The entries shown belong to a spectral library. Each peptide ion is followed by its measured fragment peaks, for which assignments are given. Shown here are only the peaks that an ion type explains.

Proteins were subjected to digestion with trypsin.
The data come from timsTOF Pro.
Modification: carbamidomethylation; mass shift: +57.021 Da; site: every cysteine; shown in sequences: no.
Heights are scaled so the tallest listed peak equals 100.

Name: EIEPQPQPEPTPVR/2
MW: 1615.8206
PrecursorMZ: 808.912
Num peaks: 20
225.121 5 b2-H2O
354.215 8 y3-NH3
371.237 3 y3
372.172 12 b3
451.227 10 int(PQPQ)
510.764 14 y9++
552.312 3 y5-NH3
569.337 9 y5
579.263 4 b5-H2O
614.815 5 y11-NH3++
623.323 100 y11++
677.319 4 b6-NH3
679.321 5 y12-NH3++
687.845 26 y12++
698.382 3 y6
795.426 31 y7
799.895 5 p-H2O++
1002.524 4 y9-H2O
1020.535 38 y9
1245.658 6 y11
Match confidence: almost certain, 99%